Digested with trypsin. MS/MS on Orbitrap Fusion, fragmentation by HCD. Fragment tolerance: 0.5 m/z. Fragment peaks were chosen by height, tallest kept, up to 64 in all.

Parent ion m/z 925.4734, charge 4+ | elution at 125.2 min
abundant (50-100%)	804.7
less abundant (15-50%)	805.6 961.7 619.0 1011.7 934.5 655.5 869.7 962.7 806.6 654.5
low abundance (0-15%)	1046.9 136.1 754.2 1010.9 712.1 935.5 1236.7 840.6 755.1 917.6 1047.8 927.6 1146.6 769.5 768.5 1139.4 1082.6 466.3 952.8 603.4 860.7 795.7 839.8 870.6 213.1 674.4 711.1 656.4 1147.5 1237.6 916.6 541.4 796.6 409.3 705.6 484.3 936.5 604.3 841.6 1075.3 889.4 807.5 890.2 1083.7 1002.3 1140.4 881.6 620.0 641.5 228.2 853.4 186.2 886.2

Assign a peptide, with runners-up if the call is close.
TPPLGPQDQPDYLNAAVALETSLAPEELLNHTQR [99%]

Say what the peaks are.
y4 = 541.4; y5 = 655.5; y6 = 768.5; y7 = 881.6; y10 = 1236.7; y10++ = 619.0; y11++ = 654.5; y12++ = 711.1; y15++ = 869.7; y17++ = 961.7; y19++ = 1046.9; y21++ = 1139.4; b4 = 409.3; b5 = 466.3; b9 = 934.5; b11 = 1146.6; b13++ = 712.1; b15++ = 804.7; b9-NH3 = 917.6; y8 or y18++ = 1010.9; immonium Y = 136.1; y5 isotope = 656.4; b9 isotope = 935.5; b11 isotope = 1147.5; y10 isotope = 1237.6